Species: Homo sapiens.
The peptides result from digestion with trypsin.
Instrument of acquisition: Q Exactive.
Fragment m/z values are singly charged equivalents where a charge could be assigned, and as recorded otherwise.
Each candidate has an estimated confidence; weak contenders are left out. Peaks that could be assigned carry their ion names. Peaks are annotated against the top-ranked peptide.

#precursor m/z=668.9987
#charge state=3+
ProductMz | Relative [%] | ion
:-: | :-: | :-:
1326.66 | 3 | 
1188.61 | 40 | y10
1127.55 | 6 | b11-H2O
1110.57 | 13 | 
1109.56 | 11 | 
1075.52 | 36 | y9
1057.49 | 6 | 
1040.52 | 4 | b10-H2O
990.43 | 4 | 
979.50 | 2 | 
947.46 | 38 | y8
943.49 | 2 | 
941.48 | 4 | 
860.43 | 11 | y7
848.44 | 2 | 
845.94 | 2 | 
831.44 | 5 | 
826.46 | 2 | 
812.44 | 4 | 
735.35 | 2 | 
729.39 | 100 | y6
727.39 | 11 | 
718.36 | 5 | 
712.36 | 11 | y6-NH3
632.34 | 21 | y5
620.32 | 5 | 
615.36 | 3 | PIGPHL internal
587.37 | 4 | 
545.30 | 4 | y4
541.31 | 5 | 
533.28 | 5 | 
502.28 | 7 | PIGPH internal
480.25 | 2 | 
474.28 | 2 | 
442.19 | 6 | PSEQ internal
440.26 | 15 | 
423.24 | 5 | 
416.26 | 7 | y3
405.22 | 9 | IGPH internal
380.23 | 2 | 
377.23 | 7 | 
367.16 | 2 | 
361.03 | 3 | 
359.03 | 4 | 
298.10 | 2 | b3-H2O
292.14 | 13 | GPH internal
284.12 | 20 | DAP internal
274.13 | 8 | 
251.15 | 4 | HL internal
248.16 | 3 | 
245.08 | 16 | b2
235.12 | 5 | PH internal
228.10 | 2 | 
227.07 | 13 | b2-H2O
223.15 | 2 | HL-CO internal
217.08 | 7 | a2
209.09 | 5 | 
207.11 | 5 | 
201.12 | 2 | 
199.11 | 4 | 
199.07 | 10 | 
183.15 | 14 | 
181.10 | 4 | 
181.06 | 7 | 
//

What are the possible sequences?
EDAPIGPHLQSMPSEQIR (99%)

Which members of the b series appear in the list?
b2.